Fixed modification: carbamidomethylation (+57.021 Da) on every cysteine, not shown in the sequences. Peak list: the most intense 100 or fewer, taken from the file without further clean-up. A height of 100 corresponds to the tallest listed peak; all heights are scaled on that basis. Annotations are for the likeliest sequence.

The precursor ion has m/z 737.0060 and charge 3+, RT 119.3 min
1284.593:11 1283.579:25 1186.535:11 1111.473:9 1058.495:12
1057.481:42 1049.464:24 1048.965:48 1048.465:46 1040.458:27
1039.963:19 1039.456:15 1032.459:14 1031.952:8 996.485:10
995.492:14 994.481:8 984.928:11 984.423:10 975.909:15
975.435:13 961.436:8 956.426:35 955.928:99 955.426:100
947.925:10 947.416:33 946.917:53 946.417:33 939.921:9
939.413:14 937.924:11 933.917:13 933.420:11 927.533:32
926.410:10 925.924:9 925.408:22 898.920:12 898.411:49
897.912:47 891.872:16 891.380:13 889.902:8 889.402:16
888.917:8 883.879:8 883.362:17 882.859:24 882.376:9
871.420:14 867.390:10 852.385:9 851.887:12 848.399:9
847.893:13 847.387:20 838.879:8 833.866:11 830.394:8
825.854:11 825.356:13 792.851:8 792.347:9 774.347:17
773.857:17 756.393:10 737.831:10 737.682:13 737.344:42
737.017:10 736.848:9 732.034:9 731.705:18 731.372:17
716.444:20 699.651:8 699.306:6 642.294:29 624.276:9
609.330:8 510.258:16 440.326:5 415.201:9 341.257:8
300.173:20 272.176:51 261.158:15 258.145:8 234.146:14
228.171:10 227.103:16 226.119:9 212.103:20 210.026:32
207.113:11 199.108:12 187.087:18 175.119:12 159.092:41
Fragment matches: no assignments
Assignment: unidentified

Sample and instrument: The peptides result from digestion with trypsin. Data acquired on Q Exactive.